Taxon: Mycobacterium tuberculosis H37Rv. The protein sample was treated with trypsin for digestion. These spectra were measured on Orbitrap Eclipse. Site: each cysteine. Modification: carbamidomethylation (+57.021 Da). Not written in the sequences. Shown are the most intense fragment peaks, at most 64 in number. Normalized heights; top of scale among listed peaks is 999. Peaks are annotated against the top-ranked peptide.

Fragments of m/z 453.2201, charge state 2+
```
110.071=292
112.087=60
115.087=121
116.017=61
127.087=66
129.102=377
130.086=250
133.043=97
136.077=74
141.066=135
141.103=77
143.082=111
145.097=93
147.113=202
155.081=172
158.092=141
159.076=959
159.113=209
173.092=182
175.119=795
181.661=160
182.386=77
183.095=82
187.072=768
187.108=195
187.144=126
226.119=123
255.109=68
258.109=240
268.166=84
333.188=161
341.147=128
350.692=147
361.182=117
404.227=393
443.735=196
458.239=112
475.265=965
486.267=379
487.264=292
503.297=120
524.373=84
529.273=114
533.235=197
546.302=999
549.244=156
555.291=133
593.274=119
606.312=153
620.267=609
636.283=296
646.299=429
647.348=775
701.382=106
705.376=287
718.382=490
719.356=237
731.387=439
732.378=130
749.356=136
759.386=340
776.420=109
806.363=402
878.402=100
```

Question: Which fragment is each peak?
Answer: 175.119 y1; 620.267 y6; 806.363 y8; 159.113 a2; 533.235 y5; 187.108 b2; 158.092 y1-17; 361.182 y3; 268.166 b3-18; 112.087 imm(R-17)

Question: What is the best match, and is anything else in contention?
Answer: VSVSGDADR (0.99)
Probable co-eluting peptide: DAATAAASAR/2 at m/z 452.73, with 187.072 b2; 258.109 b3; 333.188 y3; 404.227 y4; 475.265 y5; 546.302 y6; 647.348 y7; 718.382 y8